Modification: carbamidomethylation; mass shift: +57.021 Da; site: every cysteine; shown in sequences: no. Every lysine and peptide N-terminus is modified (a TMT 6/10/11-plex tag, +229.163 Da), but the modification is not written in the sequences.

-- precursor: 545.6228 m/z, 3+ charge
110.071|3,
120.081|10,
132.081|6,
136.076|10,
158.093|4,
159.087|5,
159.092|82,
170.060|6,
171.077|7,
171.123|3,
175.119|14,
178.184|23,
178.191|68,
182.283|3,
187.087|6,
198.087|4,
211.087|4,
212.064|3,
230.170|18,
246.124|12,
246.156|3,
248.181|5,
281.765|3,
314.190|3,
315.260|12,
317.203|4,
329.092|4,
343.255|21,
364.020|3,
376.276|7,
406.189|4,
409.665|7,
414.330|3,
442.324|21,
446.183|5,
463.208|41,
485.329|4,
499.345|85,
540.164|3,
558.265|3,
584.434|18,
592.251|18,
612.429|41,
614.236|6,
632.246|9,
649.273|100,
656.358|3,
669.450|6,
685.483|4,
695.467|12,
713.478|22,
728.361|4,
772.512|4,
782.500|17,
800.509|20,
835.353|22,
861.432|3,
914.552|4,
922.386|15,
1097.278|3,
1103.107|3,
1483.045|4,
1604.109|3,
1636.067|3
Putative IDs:
1. LVGITSWGEGCAR (high, 99%)
Elemental formula: C68[13C]4H116N19[15N]O21S | Precursor error: +1.0 ppm | Intensity explained: 71% | Bonds covered: 12 of 12 | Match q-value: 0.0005 | Protein: Plasma kallikrein (KLKB1, P03952) | Organism: Homo sapiens
Fragment ions: y6 at 649.273, b3 at 499.345, imm. W at 159.092, y4 at 463.208, b4 at 612.429, y7 at 835.353, b5 at 713.478, b1 at 343.255, b2 at 442.324, b6 at 800.509, cleaved tag at 230.170, y5 at 592.251, a4 at 584.434, b6-H2O at 782.500, y8 at 922.386, y1 at 175.119, a1 at 315.260, b5-H2O at 695.467, y6-NH3 at 632.246, y7-NH3++ at 409.665, y4-NH3 at 446.183, y1-NH3 at 158.093, y3 at 406.189, a5 at 685.483, a6 at 772.512, y2 at 246.156, a2 at 414.330

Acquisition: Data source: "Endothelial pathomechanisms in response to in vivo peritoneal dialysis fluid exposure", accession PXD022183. Organism(s): Homo sapiens. Peptides were produced with trypsin as the protease. Instrument: Q Exactive (fragmentation by HCD).